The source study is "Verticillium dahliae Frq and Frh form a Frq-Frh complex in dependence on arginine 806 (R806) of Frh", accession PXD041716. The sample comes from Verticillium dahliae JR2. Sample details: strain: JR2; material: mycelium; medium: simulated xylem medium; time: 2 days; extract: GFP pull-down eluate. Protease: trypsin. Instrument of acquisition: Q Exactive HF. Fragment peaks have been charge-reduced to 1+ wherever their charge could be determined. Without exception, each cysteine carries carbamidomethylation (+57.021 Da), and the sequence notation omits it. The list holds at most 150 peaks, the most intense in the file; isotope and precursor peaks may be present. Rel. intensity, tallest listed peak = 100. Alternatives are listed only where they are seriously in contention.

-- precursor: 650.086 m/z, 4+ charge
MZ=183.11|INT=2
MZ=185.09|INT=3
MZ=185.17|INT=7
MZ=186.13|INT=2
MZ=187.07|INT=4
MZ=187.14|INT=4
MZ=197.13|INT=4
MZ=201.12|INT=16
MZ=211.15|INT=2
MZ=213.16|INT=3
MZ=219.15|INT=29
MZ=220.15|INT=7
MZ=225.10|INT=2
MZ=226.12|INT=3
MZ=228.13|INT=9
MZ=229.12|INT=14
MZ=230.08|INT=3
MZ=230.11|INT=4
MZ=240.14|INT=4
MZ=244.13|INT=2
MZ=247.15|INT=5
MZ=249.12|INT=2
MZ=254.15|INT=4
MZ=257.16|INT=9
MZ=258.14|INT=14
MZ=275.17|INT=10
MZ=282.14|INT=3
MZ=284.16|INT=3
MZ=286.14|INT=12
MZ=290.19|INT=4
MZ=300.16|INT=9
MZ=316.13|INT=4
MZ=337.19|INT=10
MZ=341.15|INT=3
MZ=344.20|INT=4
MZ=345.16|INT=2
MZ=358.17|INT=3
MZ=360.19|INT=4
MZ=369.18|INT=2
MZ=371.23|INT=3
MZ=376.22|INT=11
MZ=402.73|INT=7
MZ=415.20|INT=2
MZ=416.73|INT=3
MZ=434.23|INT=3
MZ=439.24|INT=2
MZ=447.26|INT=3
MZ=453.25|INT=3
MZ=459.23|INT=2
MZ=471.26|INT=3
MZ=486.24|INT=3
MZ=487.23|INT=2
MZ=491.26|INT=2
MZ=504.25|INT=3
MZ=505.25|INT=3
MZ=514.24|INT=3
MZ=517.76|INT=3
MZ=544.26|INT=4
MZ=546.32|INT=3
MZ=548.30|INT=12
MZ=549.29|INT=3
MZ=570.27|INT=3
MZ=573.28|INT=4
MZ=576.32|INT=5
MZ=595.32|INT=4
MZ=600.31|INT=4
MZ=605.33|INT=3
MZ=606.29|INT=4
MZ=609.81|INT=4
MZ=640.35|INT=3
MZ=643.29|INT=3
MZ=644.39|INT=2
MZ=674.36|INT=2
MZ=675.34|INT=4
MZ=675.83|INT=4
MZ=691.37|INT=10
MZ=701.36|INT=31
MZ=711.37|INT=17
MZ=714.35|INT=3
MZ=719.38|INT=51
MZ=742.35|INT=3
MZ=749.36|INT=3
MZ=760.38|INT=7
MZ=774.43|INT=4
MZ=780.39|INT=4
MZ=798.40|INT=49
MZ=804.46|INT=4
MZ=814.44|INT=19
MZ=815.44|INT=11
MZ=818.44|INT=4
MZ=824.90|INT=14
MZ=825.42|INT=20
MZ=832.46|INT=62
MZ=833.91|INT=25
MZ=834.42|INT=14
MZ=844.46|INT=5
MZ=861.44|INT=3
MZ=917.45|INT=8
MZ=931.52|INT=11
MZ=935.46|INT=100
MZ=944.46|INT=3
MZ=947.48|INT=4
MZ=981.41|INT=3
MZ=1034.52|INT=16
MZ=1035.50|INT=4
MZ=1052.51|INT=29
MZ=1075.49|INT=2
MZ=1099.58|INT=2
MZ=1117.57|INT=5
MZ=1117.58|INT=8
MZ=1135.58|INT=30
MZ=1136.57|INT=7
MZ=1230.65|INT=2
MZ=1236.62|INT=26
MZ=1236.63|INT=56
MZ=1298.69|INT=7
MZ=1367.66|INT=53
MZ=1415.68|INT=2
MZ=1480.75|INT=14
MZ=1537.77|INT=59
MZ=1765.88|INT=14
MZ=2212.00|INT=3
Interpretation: INDKFTIVEGLMTTVHSYTATQK
P(correct): 0.99
Elemental formula: C115H185N29O37S | Theoretical neutral mass: 2596.3207 Da | Explained intensity: 69% | Bond coverage: 18 of 22 | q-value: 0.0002 | Protein: Glyceraldehyde-3-phosphate dehydrogenase (BJF96_g223, A0A2J8EG89) | Location: 164-186 | Neutral mass: 2596.315 Da
Annotated peaks: 275.17 y_2, 376.22 y_3, 447.26 y_4, 548.30 y_5, 711.37 y_6, 798.40 y_7, 935.46 y_8, 1034.52 y_9, 517.76 y_9^2+, 1135.58 y_10, 1236.62 y_11, 1367.66 y_12, 1480.75 y_13, 1537.77 y_14, 833.91 y_15^2+, 1765.88 y_16, 228.13 b_2, 471.26 b_4, 719.38 b_6, 360.19 b_6^2+, 832.46 b_7, 416.73 b_7^2+, 931.52 b_8, 1117.58 b_10, 257.16 y_2-H2O, 258.14 y_2-NH3, 780.39 y_7-H2O, 917.45 y_8-H2O, 459.23 y_8-H2O^2+, 1117.57 y_10-H2O, 609.81 y_11-H2O^2+, 760.38 y_14-H2O^2+, 824.90 y_15-H2O^2+, 453.25 b_4-H2O, 600.31 b_5-H2O, 701.36 b_6-H2O, 814.44 b_7-H2O, 815.44 b_7-NH3, 1099.58 b_10-H2O, 804.46 a_7, 183.11 int. TV-H2O, 185.17 int. IV-CO, 187.07 int. EG, 201.12 int. TV, 213.16 int. IV, 225.10 int. HS, 229.12 int. VE, 230.08 int. ND, 230.11 int. TQ, 244.13 int. DK, 249.12 int. FT, 282.14 int. EGL-H2O, 286.14 int. VEG, 300.16 int. EGL, 358.17 int. NDK, 487.23 int. VHSY